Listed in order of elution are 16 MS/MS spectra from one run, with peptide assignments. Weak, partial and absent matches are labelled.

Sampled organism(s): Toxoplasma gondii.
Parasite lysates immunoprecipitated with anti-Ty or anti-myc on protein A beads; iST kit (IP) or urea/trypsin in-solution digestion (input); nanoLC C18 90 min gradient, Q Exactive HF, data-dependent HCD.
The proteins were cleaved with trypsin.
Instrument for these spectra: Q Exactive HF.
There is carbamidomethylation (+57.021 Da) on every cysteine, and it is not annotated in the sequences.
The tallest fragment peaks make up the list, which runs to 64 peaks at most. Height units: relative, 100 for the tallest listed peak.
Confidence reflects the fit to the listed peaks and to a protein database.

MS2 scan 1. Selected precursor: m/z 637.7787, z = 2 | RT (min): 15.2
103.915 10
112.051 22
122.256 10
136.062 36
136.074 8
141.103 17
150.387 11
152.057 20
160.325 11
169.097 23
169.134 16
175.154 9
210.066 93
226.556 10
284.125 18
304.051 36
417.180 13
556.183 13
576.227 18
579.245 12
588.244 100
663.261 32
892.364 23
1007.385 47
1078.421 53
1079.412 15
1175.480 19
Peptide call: EPGVGSEEGEER (tentative, 60%)
Peak assignments: y8 at 892.364; b3 at 284.125

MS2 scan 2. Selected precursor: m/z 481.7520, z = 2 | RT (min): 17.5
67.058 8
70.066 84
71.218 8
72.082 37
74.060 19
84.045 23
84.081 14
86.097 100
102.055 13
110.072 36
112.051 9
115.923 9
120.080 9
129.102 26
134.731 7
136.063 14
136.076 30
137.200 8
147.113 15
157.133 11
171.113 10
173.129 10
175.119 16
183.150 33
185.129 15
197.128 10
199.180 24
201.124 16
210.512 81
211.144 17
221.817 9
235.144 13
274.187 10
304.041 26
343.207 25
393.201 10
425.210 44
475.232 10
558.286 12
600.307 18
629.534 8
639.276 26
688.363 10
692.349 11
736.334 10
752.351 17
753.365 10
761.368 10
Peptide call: unassigned

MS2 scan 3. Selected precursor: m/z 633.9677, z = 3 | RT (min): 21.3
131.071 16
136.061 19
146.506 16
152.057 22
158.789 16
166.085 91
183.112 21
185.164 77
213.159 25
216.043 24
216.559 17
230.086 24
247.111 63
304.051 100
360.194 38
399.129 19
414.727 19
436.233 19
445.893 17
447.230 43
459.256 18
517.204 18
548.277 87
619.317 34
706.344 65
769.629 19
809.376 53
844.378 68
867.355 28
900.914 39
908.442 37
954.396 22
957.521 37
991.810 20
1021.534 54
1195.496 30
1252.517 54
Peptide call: not identified

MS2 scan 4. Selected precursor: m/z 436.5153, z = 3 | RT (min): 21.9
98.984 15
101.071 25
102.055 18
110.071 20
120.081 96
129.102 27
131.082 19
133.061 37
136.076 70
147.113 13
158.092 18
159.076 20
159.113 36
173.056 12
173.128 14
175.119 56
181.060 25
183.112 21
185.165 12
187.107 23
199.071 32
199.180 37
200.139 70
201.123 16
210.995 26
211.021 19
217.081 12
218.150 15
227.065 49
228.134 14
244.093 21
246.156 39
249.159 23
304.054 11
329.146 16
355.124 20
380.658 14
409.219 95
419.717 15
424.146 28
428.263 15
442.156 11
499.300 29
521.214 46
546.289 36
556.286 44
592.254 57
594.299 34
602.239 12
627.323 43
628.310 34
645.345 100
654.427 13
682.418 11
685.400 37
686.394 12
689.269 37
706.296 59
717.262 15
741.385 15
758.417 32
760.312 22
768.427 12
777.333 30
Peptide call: unknown

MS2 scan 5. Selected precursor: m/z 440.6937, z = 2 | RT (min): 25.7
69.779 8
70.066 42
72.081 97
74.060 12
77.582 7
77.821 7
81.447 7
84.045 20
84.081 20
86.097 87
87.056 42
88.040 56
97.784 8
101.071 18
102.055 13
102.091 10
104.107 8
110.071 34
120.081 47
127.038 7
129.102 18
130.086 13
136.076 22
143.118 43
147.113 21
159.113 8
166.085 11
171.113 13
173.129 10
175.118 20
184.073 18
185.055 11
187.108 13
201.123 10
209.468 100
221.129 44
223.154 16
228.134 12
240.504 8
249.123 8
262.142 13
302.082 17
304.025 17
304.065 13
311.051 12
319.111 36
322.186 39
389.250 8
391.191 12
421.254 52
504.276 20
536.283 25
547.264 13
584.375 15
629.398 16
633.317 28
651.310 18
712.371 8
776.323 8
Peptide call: unidentified

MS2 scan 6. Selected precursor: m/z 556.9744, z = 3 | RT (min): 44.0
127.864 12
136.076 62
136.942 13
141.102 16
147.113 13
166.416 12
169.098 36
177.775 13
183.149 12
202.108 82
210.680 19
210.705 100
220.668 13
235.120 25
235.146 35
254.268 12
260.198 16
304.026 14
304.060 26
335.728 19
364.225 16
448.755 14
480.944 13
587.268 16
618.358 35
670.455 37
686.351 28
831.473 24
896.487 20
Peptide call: unknown

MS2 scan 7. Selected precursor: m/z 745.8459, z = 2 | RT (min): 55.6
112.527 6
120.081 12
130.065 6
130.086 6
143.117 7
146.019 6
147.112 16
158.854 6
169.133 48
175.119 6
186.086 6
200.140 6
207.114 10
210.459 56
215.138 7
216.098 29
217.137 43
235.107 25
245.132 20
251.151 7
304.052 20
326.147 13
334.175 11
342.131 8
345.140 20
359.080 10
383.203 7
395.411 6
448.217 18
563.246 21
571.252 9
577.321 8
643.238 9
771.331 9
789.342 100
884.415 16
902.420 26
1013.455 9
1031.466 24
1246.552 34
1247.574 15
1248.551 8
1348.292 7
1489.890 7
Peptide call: not identified

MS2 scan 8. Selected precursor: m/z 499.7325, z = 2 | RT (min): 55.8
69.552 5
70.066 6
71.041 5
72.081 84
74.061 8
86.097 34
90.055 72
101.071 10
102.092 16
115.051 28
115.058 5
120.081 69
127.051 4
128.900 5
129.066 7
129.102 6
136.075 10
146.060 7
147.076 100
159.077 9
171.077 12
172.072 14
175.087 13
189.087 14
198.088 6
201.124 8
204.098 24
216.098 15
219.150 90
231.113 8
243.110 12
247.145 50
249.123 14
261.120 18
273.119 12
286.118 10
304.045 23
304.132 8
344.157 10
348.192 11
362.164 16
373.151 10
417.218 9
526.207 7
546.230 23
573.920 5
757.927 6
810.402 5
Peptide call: no peptide assigned

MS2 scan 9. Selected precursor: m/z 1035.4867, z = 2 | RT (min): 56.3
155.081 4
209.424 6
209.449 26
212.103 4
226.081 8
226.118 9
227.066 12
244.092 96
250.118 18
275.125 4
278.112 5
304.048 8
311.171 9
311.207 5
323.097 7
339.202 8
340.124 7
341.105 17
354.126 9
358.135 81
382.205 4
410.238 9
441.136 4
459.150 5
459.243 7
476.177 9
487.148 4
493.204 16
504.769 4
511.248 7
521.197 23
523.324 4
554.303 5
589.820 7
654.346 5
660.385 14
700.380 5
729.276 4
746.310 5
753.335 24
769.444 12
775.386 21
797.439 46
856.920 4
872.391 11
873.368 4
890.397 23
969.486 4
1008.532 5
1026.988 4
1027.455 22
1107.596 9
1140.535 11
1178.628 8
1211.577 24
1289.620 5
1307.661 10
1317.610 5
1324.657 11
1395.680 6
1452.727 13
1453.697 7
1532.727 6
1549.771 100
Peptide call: no reliable match

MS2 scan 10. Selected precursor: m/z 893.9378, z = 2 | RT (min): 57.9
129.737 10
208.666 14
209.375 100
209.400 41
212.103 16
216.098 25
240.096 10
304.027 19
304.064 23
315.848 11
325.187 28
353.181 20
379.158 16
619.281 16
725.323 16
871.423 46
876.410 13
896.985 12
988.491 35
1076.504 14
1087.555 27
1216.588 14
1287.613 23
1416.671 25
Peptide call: EAGLEAEVLQQDDIEK (good, 90%)
Cleavages seen: 4 of 15; From protein: Leucyl aminopeptidase LAP (LAP, S8GHV2)
Peak assignments: y8 at 988.491; y9 at 1087.555; y10 at 1216.588; y12 at 1416.671; b3-H2O at 240.096; b4-H2O at 353.181

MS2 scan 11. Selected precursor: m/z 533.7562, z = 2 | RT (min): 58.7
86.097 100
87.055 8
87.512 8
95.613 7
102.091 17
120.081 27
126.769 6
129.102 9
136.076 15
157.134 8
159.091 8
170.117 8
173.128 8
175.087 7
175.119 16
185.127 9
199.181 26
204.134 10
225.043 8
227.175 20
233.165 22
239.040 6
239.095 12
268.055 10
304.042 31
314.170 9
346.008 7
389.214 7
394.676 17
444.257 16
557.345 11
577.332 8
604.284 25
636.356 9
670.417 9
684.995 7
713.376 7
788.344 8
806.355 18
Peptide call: no reliable match

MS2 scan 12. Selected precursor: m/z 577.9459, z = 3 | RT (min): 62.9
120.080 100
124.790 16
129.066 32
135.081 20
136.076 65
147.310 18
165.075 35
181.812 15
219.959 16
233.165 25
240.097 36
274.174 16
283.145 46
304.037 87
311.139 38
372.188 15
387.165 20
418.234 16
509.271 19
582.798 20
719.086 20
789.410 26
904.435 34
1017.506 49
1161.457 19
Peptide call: no confident match

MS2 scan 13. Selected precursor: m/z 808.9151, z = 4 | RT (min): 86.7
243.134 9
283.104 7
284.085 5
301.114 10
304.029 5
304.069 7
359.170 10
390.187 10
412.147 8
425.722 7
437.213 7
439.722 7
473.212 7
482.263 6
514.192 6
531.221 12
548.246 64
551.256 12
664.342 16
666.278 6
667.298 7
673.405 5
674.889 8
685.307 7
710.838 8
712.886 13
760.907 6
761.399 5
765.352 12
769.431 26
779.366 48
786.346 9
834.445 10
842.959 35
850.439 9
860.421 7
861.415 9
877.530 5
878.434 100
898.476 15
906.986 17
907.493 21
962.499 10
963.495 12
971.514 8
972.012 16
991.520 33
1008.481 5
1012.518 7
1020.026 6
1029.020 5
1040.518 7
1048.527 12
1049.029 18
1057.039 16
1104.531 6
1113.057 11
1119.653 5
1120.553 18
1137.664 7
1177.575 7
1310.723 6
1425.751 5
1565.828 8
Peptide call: no reliable match

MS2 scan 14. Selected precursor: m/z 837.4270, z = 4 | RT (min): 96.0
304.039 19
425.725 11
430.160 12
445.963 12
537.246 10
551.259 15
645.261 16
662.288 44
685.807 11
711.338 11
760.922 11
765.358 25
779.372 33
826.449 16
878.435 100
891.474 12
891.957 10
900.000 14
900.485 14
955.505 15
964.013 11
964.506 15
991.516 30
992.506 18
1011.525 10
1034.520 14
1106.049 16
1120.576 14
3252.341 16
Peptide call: not identified

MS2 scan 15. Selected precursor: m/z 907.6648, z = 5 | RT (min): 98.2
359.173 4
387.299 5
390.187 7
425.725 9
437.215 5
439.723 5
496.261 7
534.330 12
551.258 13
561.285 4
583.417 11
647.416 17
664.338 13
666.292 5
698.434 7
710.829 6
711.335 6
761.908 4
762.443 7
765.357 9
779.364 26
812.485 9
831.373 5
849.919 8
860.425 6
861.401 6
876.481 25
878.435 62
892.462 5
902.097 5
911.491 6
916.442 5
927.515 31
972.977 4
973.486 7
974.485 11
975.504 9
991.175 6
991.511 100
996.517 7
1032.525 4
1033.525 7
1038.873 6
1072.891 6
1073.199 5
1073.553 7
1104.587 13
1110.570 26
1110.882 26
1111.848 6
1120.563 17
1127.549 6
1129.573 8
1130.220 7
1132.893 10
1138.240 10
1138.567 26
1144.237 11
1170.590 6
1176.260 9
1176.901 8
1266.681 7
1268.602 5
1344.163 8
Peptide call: unknown

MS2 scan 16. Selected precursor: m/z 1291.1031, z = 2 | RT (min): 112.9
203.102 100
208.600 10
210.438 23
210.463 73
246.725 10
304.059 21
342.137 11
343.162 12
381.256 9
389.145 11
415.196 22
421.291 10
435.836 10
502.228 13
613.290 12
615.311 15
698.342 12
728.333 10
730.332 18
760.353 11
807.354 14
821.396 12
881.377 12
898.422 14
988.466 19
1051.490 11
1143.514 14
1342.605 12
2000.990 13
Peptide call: no peptide assigned